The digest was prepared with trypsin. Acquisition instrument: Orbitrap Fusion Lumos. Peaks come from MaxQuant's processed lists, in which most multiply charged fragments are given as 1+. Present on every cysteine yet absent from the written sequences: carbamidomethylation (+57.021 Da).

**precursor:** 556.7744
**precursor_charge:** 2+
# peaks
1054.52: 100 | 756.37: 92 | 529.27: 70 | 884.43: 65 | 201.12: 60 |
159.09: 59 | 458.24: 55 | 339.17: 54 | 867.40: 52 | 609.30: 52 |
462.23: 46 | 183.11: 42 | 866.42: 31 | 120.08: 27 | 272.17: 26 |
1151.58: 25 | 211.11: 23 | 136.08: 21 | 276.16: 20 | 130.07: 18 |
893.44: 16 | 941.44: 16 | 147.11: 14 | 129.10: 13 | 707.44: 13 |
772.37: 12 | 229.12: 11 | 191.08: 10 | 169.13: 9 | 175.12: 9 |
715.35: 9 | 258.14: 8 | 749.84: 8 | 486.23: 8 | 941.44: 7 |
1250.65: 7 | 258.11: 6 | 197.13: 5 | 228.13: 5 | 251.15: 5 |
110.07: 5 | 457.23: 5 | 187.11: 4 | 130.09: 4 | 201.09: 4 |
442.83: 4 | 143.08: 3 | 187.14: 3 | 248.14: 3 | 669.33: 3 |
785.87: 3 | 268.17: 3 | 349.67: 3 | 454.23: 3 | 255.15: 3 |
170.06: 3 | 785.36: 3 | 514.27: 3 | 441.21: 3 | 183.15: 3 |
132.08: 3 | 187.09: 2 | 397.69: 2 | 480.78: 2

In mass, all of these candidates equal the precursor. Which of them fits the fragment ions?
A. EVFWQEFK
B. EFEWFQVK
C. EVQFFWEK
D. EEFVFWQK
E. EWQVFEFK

Selected: C, EVQFFWEK. b and y ions that find a matching peak: 3 for A, 1 for B, 7 for C, 1 for D and 1 for E.

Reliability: 0.99
Peak annotations: imm F (120.08); y1-H2O (129.10); y1-NH3 (130.09); y1 (147.11); imm W (159.09); a2 (201.12); b2-H2O (211.11); internal VQ (228.13); b2 (229.12); y2-H2O (258.14); y2 (276.16); b3-H2O (339.17); y3 (462.23); b4-H2O (486.23); y4 (609.30); y5 (756.37); y6-H2O (866.42); y6-NH3 (867.40); y6 (884.43)